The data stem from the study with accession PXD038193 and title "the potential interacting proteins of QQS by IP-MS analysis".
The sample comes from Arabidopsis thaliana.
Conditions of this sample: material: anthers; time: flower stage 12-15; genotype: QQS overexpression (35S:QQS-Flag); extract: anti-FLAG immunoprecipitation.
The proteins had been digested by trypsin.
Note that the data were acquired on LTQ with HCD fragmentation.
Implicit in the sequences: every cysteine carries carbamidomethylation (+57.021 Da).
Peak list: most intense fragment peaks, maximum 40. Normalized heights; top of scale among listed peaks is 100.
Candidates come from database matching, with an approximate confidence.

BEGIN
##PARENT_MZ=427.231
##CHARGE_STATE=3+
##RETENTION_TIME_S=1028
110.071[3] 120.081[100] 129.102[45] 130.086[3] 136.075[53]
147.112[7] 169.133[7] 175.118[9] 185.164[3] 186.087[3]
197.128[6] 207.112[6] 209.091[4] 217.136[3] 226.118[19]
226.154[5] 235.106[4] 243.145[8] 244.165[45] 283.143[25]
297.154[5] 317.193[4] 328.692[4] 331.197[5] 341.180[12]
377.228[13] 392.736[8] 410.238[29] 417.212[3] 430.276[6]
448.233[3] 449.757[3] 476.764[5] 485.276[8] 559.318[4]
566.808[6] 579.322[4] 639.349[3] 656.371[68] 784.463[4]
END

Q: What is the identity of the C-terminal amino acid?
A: The residue is arginine (R).

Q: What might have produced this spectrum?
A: FYANKPELAAR - 99%

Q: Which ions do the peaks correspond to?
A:
mz,ion
175.118,y(1)
317.193,y(3)
430.276,y(4)
559.318,y(5)
656.371,y(6)
328.692,y(6)^2
784.463,y(7)
392.736,y(7)^2
449.757,y(8)^2
485.276,y(9)^2
566.808,y(10)^2
639.349,y(6)-17
476.764,y(9)-17^2
283.143,a(2)
186.087,internal AN
207.112,internal YA-28
226.154,internal KP
235.106,internal YA
243.145,internal NK
120.081,imm. F
136.075,imm. Y